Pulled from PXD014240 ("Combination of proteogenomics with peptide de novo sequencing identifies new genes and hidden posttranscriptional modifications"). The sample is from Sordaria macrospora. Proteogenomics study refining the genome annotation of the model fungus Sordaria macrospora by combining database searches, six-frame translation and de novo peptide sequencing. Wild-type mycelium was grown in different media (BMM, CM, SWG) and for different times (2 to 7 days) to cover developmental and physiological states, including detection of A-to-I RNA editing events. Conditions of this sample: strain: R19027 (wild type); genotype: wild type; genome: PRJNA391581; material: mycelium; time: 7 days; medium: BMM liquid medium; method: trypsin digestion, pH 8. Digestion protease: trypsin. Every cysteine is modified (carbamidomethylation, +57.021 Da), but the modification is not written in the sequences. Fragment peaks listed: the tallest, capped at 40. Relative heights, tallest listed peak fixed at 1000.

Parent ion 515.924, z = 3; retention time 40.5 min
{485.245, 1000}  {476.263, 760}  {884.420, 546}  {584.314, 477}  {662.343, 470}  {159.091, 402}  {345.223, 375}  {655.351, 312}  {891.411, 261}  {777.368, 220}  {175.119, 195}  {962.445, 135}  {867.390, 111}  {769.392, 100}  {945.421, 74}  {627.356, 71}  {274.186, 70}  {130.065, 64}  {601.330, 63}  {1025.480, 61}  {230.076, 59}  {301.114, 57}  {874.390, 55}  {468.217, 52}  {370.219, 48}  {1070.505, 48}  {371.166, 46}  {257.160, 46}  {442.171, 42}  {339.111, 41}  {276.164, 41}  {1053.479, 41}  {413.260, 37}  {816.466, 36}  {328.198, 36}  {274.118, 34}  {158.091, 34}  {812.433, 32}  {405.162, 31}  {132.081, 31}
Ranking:
1) RVNDVANDWMAVR (confidence 0.99)
Mods: none | Backbone bonds with an ion: 10 of 12 | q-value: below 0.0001 | From protein: Threonine synthase (SMACR_08873, A0A8S8ZFR0) | Precursor neutral mass: 1544.750 Da
Ions assigned:
158.091,y1-NH3
159.091,Imm-W
175.119,y1
230.076,int(ND)
257.160,y2-NH3
274.186,y2
301.114,int(AND)
328.198,y3-NH3
345.223,y3
370.219,b3
468.217,b4-NH3
476.263,y4
485.245,b4
584.314,b5
627.356,a6
655.351,b6
662.343,y5
769.392,b7
777.368,y6
867.390,b8-NH3
874.390,y7-NH3
884.420,b8
891.411,y7
945.421,y8-NH3
962.445,y8
1053.479,b9-NH3
1070.505,b9